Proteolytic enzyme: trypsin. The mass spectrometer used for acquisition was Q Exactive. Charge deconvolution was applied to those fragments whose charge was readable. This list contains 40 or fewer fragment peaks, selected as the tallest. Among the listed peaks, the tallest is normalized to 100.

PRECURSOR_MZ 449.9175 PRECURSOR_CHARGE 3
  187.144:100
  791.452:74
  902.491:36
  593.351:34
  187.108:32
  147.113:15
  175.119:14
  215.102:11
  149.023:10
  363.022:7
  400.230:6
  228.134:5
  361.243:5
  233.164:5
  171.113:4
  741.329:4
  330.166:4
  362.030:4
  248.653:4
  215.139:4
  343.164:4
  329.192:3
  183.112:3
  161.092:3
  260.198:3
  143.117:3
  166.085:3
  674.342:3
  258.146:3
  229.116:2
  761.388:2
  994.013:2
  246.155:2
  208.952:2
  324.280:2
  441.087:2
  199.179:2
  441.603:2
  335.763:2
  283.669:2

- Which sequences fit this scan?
  1. TLDVQPTPHLAR (0.99)

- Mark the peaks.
  175.119 is y1; 187.108 is internal-DV-28; 187.144 is a2; 215.102 is internal-DV; 215.139 is b2; 228.134 is internal-VQ; 229.116 is internal-LD; 246.155 is y2; 248.653 is y4^2+; 330.166 is b3; 343.164 is internal-DVQ; 593.351 is y5; 791.452 is y7; 902.491 is y8-17

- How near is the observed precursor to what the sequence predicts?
  We calculate m/z 449.9175, so the error is 0.0 ppm.